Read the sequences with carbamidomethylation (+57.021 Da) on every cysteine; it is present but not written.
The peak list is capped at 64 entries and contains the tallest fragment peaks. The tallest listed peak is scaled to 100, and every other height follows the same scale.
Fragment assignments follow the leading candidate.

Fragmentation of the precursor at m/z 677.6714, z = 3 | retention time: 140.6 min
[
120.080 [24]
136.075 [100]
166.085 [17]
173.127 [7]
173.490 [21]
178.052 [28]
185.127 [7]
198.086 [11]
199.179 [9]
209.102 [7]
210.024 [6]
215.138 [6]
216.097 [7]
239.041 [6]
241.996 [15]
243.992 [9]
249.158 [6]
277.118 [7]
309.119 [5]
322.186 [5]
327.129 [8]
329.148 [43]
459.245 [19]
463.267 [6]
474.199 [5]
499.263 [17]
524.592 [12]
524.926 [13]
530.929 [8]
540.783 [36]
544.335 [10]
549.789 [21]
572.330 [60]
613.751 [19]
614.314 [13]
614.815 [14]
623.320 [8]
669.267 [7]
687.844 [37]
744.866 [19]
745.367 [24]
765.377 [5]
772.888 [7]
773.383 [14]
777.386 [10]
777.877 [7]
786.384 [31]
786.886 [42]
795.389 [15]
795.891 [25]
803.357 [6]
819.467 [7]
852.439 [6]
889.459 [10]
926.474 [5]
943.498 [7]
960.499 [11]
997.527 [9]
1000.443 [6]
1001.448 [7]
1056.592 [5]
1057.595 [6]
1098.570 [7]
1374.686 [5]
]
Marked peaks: 136.075 [Imm-Y], 572.330 [b5], 329.148 [y2], 786.886 [b14-NH3^2+], 687.844 [b12^2+], 540.783 [b10-H2O^2+], 786.384 [b14-H2O^2+], 795.891 [b14^2+ iso1], 745.367 [b13^2+ iso1], 120.080 [Imm-F], 549.789 [b10^2+], 459.245 [b4], 744.866 [b13^2+], 166.085 [y1], 499.263 [b9^2+], 795.389 [b14^2+], 614.815 [b11-NH3^2+], 614.314 [b11-H2O^2+], 198.086 [internal-NT-H2O], 544.335 [a5], 997.527 [b9], 623.320 [b11^2+], 209.102 [b2], 277.118 [internal-FE], 216.097 [internal-NT], 1098.570 [b10], 185.127 [internal-AL], 215.138 [internal-TL], 926.474 [b8], 322.186 [b3], 1374.686 [b12]
Best candidate: HALHIPQEATFENTLYF
Posterior probability: 99%
Modifications: none
Formula: C95H135N23O27
Monoisotopic mass: 2029.9898 Da
Error: +1.3 ppm
Share of listed intensity explained: 68%
Source protein: Macrophage mannose receptor 1 (Mrc1, Q61830)
Residues: 1414-1430
Taxon: Mus musculus
Measured neutral mass: 2029.992 Da
Termini: one end was not made by the enzyme

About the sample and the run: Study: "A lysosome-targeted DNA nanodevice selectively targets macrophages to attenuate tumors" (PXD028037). Sampled organism(s): Mus musculus. The protein sample was treated with trypsin for digestion. Instrument: Orbitrap Fusion Lumos; fragmentation: HCD.